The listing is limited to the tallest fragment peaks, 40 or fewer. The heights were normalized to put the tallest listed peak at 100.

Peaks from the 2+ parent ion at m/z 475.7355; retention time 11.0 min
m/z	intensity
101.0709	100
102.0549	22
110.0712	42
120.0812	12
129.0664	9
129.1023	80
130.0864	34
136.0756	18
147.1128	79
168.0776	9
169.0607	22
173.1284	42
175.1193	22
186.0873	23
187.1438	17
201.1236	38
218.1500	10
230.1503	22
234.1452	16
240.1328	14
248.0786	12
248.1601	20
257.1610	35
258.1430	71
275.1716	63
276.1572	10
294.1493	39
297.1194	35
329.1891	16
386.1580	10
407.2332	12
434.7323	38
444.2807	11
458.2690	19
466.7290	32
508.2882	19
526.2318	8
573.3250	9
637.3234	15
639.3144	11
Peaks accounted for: [(147.1128, "y1+ +K"), (294.1493, "y2+ +M[Oxidation]"), (407.2332, "y3+ +I"), (508.2882, "y4+ +T"), (637.3234, "y5+ +E"), (186.0873, "b2+ +QG"), (129.1023, "y1-H2O+"), (130.0864, "y1-NH3+"), (230.1503, "y2-CH4SO+"), (444.2807, "y4-CH4SO+"), (573.3250, "y5-CH4SO+"), (168.0776, "b2-H2O+"), (169.0607, "b2-NH3+"), (297.1194, "b3-NH3+"), (526.2318, "b5-H2O+"), (639.3144, "b6-H2O+"), (101.0709, "a1+"), (466.7290, "p-H2O++"), (102.0549, "imm. E")]
Top hit: QGQETIM[Oxidation]K [99%]
Modified residues: oxidation on M7
Intensity explained: 52%
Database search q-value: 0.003
Source protein: Sialate O-acetylesterase (SIAE, Q9HAT2)
Protein's organism: Homo sapiens
Neutral mass: 949.456 Da
Order not fixed by the main ion series: Q1-G2

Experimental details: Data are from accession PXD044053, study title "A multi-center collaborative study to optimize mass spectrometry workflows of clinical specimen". Sample from Homo sapiens. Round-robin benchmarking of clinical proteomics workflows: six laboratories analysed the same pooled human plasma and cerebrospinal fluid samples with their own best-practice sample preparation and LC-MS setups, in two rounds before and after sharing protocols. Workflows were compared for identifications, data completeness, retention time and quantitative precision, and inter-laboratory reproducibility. The protease used was trypsin. Spectra were acquired by HCD fragmentation.